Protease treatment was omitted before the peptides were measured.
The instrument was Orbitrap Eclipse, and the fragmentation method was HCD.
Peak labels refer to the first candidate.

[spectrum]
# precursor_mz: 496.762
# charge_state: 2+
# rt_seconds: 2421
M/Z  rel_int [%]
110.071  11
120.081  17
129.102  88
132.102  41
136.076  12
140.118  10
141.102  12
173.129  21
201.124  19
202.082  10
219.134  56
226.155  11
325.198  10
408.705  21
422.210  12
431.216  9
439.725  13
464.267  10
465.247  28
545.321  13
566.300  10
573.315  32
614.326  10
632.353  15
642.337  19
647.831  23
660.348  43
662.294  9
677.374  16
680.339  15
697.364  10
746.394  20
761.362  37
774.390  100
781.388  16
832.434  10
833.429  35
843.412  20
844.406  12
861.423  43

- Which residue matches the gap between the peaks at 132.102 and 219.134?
  The distance between the peaks is 87.032, which fits the residue mass of serine (S), 87.032.

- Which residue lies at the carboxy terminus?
  Leucine or isoleucine, L/I.

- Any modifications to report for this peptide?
  Modifications to report: none.

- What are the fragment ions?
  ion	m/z
y1 +L	132.102
y2 +S	219.134
b3 +APR	325.198
b5 +TF	573.315
b6 +S	660.348
b7 +N	774.390
b8 +S	861.423
b8++	431.216
y2-H2O	201.124
b6-H2O	642.337
b8-H2O	843.412
b8-H2O++	422.210
a2	141.102
a5	545.321
a6	632.353
a7	746.394
a8	833.429
internal SN	202.082
immonium F	120.081

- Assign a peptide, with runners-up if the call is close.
  APRTFSNSL 99%

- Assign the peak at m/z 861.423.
  m/z 861.423: b8, the first 8 residues (APRTFSNS), charge 1+.

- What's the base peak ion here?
  m/z 774.390: b7, the first 7 residues (APRTFSN), charge 1+.

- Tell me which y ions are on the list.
  y1 and y2.